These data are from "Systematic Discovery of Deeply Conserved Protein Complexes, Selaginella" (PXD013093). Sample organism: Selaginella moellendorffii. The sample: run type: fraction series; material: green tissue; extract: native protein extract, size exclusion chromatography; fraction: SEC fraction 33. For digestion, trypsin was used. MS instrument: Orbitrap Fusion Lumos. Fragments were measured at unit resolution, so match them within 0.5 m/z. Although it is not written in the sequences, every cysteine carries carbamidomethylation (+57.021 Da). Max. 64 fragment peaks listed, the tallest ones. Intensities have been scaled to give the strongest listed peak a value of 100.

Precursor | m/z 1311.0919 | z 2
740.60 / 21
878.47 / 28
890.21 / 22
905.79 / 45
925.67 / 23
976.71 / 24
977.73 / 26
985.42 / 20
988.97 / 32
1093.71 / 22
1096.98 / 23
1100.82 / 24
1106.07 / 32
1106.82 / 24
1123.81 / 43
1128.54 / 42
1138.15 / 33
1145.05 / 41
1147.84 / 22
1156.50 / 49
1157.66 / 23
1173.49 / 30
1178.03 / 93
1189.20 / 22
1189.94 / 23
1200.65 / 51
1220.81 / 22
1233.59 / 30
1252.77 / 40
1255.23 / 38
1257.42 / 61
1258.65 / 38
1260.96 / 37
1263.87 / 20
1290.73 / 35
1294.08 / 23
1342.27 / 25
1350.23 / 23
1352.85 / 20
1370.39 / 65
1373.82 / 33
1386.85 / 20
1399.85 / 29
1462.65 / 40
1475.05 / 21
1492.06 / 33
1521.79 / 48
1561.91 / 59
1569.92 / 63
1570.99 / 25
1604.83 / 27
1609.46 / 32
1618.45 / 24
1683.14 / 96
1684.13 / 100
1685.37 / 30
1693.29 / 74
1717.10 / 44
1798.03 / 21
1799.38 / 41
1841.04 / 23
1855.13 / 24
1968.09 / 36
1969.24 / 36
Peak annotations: b8+ at 905.79, b9+ at 976.71, b10+ at 1123.81, y10-H2O+ at 1147.84, b21++ at 1156.50, b22++ at 1220.81, b11+ at 1252.77, b12+ at 1399.85, b14+ at 1569.92, b14+ 13C at 1570.99, b15+ at 1683.14, b15+ 13C at 1684.13, y15+ at 1717.10, b16+ at 1798.03, b17+ at 1855.13, b18+ at 1968.09, b18+ 13C at 1969.24
Ranking:
* DHFFSAAEAM[+15.9949]EFGLIDGLLETEY 0.99
PTMs: oxidation on M10
Chemical formula: C119H169N25O40S
Calculated mass: 2620.1679 Da
Precursor mass error: +0.5 ppm
Intensity explained: 31%